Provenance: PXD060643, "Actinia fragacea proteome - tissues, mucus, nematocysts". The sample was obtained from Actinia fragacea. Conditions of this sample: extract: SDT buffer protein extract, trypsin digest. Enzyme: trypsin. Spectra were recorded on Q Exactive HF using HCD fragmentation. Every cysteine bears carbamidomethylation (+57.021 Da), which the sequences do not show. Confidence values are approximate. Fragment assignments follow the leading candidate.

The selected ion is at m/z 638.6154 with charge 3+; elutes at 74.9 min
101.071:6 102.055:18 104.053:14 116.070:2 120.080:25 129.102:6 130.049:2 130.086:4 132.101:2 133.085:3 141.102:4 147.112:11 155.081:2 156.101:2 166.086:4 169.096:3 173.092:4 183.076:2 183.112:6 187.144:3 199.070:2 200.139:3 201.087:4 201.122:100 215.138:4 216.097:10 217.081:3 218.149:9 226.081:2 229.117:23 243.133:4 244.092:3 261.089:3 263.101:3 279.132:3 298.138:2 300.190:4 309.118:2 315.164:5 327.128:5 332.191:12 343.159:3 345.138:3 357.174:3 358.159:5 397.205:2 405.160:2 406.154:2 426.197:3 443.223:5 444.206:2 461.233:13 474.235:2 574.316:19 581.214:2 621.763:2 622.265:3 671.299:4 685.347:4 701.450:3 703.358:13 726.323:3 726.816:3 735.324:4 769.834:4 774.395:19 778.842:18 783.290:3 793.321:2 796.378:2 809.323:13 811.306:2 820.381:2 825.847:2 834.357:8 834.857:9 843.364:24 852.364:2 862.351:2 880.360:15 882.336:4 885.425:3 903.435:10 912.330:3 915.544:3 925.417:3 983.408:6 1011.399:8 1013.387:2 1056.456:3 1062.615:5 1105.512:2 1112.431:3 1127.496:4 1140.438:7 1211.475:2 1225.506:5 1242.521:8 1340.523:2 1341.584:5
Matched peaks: {"y1 +K": 147.112, "y2 +A": 218.149, "y3 +N": 332.191, "y4 +E": 461.233, "y5 +L": 574.316, "y6 +E": 703.358, "y7 +A": 774.395, "y8 +E": 903.435, "y10 +AM": 1105.512, "y11 +D(+21.98)": 1242.521, "y11++": 621.763, "y12 +V": 1341.584, "y12++": 671.299, "y13++ +Q": 735.324, "y14++ +S": 778.842, "y15++ +E": 843.364, "b2 +DL": 229.117, "b3 +E": 358.159, "b7": 809.323, "b8 +A": 880.360, "b9 +M": 1011.399, "b10 +E": 1140.438, "b11 +A": 1211.475, "b12 +E": 1340.523, "y1-H2O": 129.102, "y1-NH3": 130.086, "y2-H2O": 200.139, "y3-NH3": 315.164, "y4-H2O": 443.223, "y4-NH3": 444.206, "y6-H2O": 685.347, "y8-H2O": 885.425, "y13-H2O++": 726.323, "y13-NH3++": 726.816, "y14-H2O++": 769.834, "y15-H2O++": 834.357, "y15-NH3++": 834.857, "b8-H2O": 862.351, "a2": 201.122, "a8": 852.364, "a9": 983.408, "EA-CO internal": 173.092, "EA-H2O internal": 183.076, "ES-H2O internal": 199.070, "EA internal": 201.087, "LE-CO internal": 215.138, "SQ internal": 216.097, "ES internal": 217.081, "EN-H2O internal": 226.081, "LE internal": 243.133, "EN internal": 244.092, "ME internal": 261.089, "ESQ-H2O internal": 327.128, "ESQ internal": 345.138, "LEN internal": 357.174, "immonium Q": 101.071, "immonium E": 102.055, "immonium M": 104.053, "y11++ 13C": 622.265}
Best hit: DLESQVDAMEAELENAK plus a sodium ion in place of a proton (+21.982 Da), site not determined [90%]
Protein match: Tropomyosin-like (LOC116303629, A0A6P8IPS3)